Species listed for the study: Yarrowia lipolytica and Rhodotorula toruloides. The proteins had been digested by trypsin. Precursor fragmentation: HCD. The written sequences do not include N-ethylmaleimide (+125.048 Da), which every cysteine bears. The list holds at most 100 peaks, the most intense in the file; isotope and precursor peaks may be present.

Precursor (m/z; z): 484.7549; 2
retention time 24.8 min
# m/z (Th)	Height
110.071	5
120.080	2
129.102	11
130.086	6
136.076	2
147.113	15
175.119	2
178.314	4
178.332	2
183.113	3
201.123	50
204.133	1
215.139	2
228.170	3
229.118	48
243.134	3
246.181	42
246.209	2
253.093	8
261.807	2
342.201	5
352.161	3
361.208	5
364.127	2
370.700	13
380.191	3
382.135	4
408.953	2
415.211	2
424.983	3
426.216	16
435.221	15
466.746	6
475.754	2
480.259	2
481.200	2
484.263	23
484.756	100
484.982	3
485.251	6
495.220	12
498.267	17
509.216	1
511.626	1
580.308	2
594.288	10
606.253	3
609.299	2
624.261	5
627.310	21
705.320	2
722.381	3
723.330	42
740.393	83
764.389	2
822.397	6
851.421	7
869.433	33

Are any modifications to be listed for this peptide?
No reportable modification.

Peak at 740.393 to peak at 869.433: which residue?
Between the peaks lies a gap of 129.040, matching glutamate (E), for which the residue mass is 129.043.

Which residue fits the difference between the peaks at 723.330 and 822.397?
Delta = 99.067; match: valine (V) (residue mass 99.068).

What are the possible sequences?
VELEHDVK [high, 99%]

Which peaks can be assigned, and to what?
110.071: imm H
129.102: y1-H2O
130.086: y1-NH3
147.113: y1
201.123: a2
215.139: internal EL-CO
228.170: y2-H2O
229.118: b2
243.134: internal EL
246.181: y2
253.093: internal HD
342.201: b3
352.161: internal HDV
361.208: y3
364.127: internal EHD-H2O
370.700: y6++
380.191: internal LEH
382.135: internal EHD
426.216: y7-H2O++
435.221: y7++
475.754: precursor-H2O++
480.259: y4-H2O
481.200: internal EHDV
484.756: precursor++
495.220: internal LEHD
498.267: y4
609.299: y5-H2O
627.310: y5
705.320: b6-H2O
722.381: y6-H2O
723.330: b6
740.393: y6
822.397: b7
851.421: y7-H2O
869.433: y7

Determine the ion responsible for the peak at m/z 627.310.
At m/z 627.310: y5, corresponding to the last 5 residues (EHDVK), charge 1+.

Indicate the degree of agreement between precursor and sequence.
Error in ppm: -2.3 (calculated m/z 484.7560).

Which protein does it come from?
RHTO0S09e04742g1_1 (RHTO0S_09e04742g, A0A061B4R0, Rhodotorula toruloides), residues 345 to 352 (shared; other genes: 2).